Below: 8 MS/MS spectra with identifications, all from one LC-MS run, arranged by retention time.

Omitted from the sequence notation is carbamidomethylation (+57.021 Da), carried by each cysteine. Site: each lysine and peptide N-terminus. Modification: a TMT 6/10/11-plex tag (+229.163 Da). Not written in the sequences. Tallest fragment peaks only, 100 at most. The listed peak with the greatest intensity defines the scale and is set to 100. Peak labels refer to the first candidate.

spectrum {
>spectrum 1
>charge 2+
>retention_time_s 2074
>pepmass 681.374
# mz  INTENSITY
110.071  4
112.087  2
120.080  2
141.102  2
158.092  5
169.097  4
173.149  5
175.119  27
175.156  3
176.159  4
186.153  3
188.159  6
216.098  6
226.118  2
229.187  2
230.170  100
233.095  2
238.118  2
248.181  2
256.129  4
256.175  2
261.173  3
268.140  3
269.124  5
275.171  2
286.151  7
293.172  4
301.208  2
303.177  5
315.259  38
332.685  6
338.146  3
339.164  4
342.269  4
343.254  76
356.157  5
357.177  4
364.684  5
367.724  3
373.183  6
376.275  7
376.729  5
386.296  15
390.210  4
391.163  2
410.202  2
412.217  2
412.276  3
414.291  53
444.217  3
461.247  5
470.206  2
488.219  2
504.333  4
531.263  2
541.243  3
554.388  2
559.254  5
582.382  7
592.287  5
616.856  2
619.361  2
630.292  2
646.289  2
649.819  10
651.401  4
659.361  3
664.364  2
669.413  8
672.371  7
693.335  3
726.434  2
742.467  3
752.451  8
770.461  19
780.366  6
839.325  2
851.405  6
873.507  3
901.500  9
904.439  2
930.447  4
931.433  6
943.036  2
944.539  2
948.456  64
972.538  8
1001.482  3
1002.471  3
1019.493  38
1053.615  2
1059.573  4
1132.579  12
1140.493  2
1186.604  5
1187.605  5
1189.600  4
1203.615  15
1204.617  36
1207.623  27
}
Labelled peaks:
- 175.119: y1 +R
- 303.177: y2 +Q
- 390.210: y3 +S
- 461.247: y4 +A
- 592.287: y5 +M
- 693.335: y6 +T
- 780.366: y7 +S
- 851.405: y8 +A
- 948.456: y9 +P
- 1019.493: y10 +A
- 343.254: b1 +L
- 414.291: b2 +A
- 582.382: b4 +PA
- 669.413: b5 +S
- 770.461: b6 +T
- 901.500: b7 +M
- 972.538: b8 +A
- 1059.573: b9 +S
- 158.092: y1-NH3
- 286.151: y2-NH3
- 373.183: y3-NH3
- 444.217: y4-NH3
- 930.447: y9-H2O
- 931.433: y9-NH3
- 1001.482: y10-H2O
- 1002.471: y10-NH3
- 651.401: b5-H2O
- 752.451: b6-H2O
- 315.259: a1
- 386.296: a2
- 554.388: a4
- 742.467: a6
- 873.507: a7
- 944.539: a8
- 672.371: parent-H2O++
- 141.102: int. AP-CO
- 169.097: int. AP
- 216.098: int. SQ
- 233.095: int. TM
- 238.118: int. PAS-H2O
- 256.129: int. PAS
- 357.177: int. PAST
- 391.163: int. ASTM
- 488.219: int. PASTM
- 559.254: int. PASTMA
- 112.087: imm R-NH3
- 230.170: tag ion
Top candidate: LAPASTMASQR
Assignment confidence: almost certain, 99%

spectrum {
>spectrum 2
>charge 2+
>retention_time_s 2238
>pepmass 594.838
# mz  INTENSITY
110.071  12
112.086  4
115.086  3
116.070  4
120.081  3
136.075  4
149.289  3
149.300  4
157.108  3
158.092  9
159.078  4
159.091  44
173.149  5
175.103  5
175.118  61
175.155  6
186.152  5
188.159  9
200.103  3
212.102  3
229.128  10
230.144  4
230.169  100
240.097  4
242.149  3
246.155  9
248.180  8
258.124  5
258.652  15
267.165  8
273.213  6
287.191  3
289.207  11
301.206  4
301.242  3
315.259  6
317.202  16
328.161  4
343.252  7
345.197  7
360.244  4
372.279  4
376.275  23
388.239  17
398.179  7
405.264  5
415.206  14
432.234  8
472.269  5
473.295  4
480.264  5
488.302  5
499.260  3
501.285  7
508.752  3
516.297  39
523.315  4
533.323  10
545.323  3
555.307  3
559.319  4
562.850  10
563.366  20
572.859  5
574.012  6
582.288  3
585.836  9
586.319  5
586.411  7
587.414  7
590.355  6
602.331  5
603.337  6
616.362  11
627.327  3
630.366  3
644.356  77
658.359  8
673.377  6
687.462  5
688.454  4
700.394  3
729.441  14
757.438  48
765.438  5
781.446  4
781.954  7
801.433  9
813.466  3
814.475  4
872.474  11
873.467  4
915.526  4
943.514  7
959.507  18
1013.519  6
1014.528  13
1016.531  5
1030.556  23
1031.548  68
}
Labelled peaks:
- 175.118: y1 +R
- 246.155: y2 +A
- 432.234: y3 +W
- 545.323: y4 +I
- 673.377: y5 +Q
- 801.433: y6 +Q
- 872.474: y7 +A
- 317.202: b1 +S
- 388.239: b2 +A
- 516.297: b3 +Q
- 644.356: b4 +Q
- 757.438: b5 +I
- 943.514: b6 +W
- 157.108: y1-H2O
- 158.092: y1-NH3
- 229.128: y2-NH3
- 415.206: y3-NH3
- 627.327: b4-NH3
- 289.207: a1
- 360.244: a2
- 488.302: a3
- 616.362: a4
- 729.441: a5
- 915.526: a6
- 585.836: parent-H2O++
- 586.319: parent-NH3++
- 328.161: int. AQQ
- 112.086: imm R-NH3
- 159.091: imm W
- 230.169: tag ion
Top candidate: SAQQIWAR
Assignment confidence: almost certain, 99%

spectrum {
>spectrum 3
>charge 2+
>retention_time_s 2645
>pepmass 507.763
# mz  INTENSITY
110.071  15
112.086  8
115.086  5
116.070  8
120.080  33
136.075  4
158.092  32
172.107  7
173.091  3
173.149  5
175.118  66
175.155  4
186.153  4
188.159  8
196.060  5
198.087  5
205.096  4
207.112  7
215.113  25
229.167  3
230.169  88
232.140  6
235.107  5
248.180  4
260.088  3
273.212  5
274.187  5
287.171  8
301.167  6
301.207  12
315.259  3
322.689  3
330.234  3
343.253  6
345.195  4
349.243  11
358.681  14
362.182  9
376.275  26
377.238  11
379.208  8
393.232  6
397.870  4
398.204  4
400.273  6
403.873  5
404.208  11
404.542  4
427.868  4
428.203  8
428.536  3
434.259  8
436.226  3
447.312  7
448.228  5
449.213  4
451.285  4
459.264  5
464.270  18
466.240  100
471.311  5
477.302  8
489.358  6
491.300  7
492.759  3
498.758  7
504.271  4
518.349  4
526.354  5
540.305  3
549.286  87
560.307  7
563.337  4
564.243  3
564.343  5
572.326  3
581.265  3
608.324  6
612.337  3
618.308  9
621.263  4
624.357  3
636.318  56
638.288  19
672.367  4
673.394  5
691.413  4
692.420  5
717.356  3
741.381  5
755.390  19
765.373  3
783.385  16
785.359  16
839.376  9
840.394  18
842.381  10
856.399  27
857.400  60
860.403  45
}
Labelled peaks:
- 175.118: y1 +R
- 232.140: y2 +G
- 379.208: y3 +F
- 466.240: y4 +S
- 581.265: y5 +D
- 638.288: y6 +G
- 377.238: b1 +F
- 434.259: b2 +G
- 549.286: b3 +D
- 636.318: b4 +S
- 783.385: b5 +F
- 158.092: y1-NH3
- 215.113: y2-NH3
- 362.182: y3-NH3
- 448.228: y4-H2O
- 449.213: y4-NH3
- 564.243: y5-NH3
- 621.263: y6-NH3
- 618.308: b4-H2O
- 765.373: b5-H2O
- 349.243: a1
- 608.324: a4
- 755.390: a5
- 498.758: parent-H2O++
- 205.096: int. FG
- 207.112: int. SF-CO
- 235.107: int. SF
- 260.088: int. GDS
- 112.086: imm R-NH3
- 120.080: imm F
- 230.169: tag ion
Top candidate: FGDSFGR
Assignment confidence: almost certain, 99%

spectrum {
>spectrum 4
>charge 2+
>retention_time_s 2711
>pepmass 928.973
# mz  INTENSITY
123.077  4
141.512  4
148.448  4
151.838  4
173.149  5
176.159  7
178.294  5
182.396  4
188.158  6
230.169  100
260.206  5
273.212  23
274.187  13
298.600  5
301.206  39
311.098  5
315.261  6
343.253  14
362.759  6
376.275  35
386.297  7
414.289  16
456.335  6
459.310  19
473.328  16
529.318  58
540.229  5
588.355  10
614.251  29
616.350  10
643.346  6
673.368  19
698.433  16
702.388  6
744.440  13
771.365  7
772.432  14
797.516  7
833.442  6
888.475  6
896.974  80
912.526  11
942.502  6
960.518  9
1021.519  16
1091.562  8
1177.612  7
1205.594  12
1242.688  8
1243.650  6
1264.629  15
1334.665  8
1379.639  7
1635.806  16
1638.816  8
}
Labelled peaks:
- 376.275: y1 +K
- 301.206: b1 +A
- 414.289: b2 +L
- 529.318: b3 +D
- 616.350: b4 +S
- 673.368: b5 +G
- 772.432: b6 +V
- 960.518: b8 +ST
- 1091.562: b9 +M
- 1205.594: b10 +N
- 459.310: y2-CH4SO
- 833.442: y5-CH4SO
- 1021.519: y7-CH4SO
- 942.502: b8-H2O
- 273.212: a1
- 386.297: a2
- 588.355: a4
- 744.440: a6
- 1177.612: a10
- 896.974: parent-CH4SO++
- 230.169: tag ion
Top candidate: ALDSGVSTMNEM[+15.9949]K
Assignment confidence: highly likely, 85%

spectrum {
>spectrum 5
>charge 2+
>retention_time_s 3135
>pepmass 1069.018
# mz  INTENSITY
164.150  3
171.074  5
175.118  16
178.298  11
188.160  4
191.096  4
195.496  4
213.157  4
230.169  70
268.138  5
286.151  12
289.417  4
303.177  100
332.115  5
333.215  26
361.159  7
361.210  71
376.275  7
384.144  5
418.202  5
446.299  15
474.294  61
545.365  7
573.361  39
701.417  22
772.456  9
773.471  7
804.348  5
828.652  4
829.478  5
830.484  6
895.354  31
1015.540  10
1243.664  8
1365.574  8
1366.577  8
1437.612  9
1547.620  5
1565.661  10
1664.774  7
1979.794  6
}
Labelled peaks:
- 175.118: y1 +R
- 303.177: y2 +Q
- 418.202: y3 +D
- 895.354: y7
- 1365.574: y12
- 361.210: b1 +M
- 474.294: b2 +L
- 573.361: b3 +V
- 701.417: b4 +Q
- 772.456: b5 +A
- 829.478: b6 +G
- 286.151: y2-NH3
- 333.215: a1
- 446.299: a2
- 545.365: a3
- 213.157: int. LV
- 230.169: tag ion
- 830.484: b6 isotope
- 1366.577: y12 isotope
Top candidate: MLVQAGANIDTCSEDQR
Assignment confidence: almost certain, 99%

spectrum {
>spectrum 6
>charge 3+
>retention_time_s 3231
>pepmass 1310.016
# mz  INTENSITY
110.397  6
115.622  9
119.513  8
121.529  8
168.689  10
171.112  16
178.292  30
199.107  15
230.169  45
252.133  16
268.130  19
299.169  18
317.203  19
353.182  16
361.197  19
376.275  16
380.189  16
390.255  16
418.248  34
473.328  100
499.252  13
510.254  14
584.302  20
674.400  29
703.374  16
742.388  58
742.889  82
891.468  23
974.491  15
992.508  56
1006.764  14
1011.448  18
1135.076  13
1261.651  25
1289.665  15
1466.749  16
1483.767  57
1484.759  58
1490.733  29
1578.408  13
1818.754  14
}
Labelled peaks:
- 376.275: y1 +K
- 473.328: y2 +P
- 674.400: y4 +SN
- 1289.665: y10
- 1483.767: y12 +PP
- 742.388: y12++
- 317.203: b1 +S
- 418.248: b2 +T
- 703.374: b5 +PST
- 891.468: b7 +ST
- 992.508: b8 +T
- 1261.651: b11 +PTA
- 1490.733: b13 +TQ
- 1466.749: y12-NH3
- 974.491: b8-H2O
- 390.255: a2
- 171.112: int. LG
- 199.107: int. TP
- 252.133: int. PPG
- 299.169: int. LGQ
- 499.252: int. PTATQ
- 584.302: int. PTSLGQ
- 230.169: tag ion
- 742.889: y12++ isotope
- 1484.759: y12 isotope
Top candidate: STPSTSTTPTATQPTSLGQLAGQPPGQSNQTSNPK at M+2
Assignment confidence: highly likely, 90%

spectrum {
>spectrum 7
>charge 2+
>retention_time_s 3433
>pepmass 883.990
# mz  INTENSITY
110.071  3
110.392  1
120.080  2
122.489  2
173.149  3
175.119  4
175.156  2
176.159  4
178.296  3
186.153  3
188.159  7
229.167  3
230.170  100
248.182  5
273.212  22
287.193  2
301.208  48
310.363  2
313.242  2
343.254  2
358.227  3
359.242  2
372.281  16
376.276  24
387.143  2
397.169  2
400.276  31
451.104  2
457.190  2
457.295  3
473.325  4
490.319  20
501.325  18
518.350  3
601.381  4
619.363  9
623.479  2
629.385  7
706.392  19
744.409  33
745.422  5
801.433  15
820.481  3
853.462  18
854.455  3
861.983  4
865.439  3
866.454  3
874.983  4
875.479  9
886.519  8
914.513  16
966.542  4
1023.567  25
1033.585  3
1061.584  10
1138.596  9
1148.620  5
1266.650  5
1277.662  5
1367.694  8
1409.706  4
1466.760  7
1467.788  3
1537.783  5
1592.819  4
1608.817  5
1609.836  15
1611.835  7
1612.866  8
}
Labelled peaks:
- 376.276: y1 +K
- 490.319: y2 +N
- 619.363: y3 +E
- 706.392: y4 +S
- 853.462: y5 +F
- 966.542: y6 +L
- 1023.567: y7 +G
- 1138.596: y8 +D
- 1266.650: y9 +Q
- 1367.694: y10 +T
- 1466.760: y11 +V
- 301.208: b1 +A
- 400.276: b2 +V
- 501.325: b3 +T
- 629.385: b4 +Q
- 744.409: b5 +D
- 801.433: b6 +G
- 914.513: b7 +L
- 1061.584: b8 +F
- 1148.620: b9 +S
- 1277.662: b10 +E
- 273.212: a1
- 372.281: a2
- 473.325: a3
- 886.519: a7
- 1033.585: a8
- 874.983: parent-H2O++
- 875.479: parent-NH3++
- 120.080: imm F
- 230.170: tag ion
Top candidate: AVTQDGLFSENK
Assignment confidence: almost certain, 99%

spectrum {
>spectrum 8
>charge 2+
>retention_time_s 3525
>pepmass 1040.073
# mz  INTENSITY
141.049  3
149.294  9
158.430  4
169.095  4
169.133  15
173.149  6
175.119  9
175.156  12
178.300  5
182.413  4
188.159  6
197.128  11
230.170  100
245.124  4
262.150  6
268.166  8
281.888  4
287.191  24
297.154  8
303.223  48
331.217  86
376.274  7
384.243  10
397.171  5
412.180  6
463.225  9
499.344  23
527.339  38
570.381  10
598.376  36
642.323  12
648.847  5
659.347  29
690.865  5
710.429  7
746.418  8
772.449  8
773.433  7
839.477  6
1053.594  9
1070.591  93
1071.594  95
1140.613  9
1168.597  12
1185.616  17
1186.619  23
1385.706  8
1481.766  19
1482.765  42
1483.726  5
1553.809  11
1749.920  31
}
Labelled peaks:
- 175.119: y1 +R
- 262.150: y2 +S
- 463.225: y4 +SN
- 659.347: y6 +PV
- 1070.591: y10
- 1185.616: y11 +N[+0.9840]
- 1481.766: y14 +PAQ
- 331.217: b1 +T
- 527.339: b3 +PV
- 598.376: b4 +A
- 245.124: y2-NH3
- 642.323: y6-NH3
- 1168.597: y11-NH3
- 303.223: a1
- 499.344: a3
- 570.381: a4
- 169.095: int. AP
- 169.133: int. PV-CO
- 197.128: int. PV
- 268.166: int. PVA
- 297.154: int. PAQ
- 412.180: int. PAQN[+0.9840]
- 230.170: tag ion
- 1071.594: y10 isotope
- 1186.619: y11 isotope
Top candidate: TPVAPAQN[+0.9840]GIQLPVSNSR
Assignment confidence: almost certain, 98%

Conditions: The study covers Homo sapiens and Mus musculus. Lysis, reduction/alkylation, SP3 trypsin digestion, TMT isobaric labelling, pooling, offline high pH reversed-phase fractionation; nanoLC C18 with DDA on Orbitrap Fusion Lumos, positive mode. Sample conditions: method: TMT isobaric labelling, high pH reversed-phase fractionation, nanoLC-MS/MS DDA; fraction: fraction 11. Protein cleavage by trypsin. Fragmentation = HCD.